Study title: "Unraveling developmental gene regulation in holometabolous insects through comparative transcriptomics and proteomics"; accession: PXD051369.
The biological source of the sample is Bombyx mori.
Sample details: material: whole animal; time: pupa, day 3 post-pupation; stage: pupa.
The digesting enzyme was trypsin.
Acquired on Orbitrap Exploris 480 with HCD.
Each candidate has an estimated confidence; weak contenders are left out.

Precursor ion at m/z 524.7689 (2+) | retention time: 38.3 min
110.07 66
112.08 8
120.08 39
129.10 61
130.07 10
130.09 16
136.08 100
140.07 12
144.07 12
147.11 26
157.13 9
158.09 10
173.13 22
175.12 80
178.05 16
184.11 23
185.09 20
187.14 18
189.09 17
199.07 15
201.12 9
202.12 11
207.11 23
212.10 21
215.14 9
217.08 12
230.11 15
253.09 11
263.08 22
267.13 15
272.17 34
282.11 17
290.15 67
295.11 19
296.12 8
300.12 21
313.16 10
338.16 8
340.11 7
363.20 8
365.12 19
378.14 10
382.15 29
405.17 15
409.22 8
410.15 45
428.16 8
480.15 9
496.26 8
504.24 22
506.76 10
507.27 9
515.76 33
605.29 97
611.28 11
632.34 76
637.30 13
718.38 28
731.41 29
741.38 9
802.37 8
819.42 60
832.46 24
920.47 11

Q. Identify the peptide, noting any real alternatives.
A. QTTITVDDR
Probability: 0.99

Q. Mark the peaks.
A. [(175.12, "y1"), (290.15, "y2"), (405.17, "y3"), (504.24, "y4"), (605.29, "y5"), (718.38, "y6"), (819.42, "y7"), (920.47, "y8"), (230.11, "b2"), (158.09, "y1-NH3"), (212.10, "b2-H2O"), (313.16, "b3-H2O"), (741.38, "b7-H2O"), (202.12, "a2"), (515.76, "precursor-H2O^2+")]